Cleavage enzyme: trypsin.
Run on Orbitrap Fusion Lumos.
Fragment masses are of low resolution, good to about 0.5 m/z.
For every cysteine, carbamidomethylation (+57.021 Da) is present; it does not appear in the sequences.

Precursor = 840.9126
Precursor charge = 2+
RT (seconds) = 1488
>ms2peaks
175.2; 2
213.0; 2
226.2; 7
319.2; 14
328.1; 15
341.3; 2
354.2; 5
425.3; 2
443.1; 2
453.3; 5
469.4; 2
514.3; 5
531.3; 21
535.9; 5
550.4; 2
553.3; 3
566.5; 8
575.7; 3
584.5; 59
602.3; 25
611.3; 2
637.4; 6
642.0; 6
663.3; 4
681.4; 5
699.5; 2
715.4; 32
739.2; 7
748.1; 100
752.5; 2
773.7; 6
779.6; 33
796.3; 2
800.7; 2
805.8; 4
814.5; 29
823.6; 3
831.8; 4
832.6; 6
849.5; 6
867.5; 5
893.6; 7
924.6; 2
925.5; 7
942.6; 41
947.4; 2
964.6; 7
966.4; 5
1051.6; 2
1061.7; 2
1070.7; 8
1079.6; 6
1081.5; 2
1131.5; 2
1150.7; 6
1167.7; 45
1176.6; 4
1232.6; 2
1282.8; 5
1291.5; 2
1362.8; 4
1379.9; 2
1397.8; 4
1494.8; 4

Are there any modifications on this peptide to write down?
The answer is no.

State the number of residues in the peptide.
Peptide length = 16 residues.

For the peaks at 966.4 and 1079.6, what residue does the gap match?
Observed difference: 113.2. Matching residue: leucine or isoleucine (L/I). Residue mass: 113.1.

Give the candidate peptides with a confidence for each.
ADPDDPKQVIAPDGSR
Reliability: confident

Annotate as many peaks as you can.
y1+ (175.2), y3+ (319.2), y5+ (531.3), y10++ (535.9), y11++ (584.5), y6+ (602.3), b6+ (611.3), y12++ (642.0), y7+ (715.4), y14++ (748.1), y8+ (814.5), b8-H2O+ (849.5), b8+ (867.5), y9-H2O+ (924.6), y9-NH3+ (925.5), y9+ (942.6), b9+ (966.4), a10+ (1051.6), b10-H2O+ (1061.7), y10+ (1070.7), b10+ (1079.6), y11+ (1167.7), y12+ (1282.8), b13+ (1362.8), y13+ (1397.8), y14+ (1494.8)

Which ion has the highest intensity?
The peak at m/z 748.1 is assigned to y14++, which represents the last 14 residues (PDDPKQVIAPDGSR), charge 2+.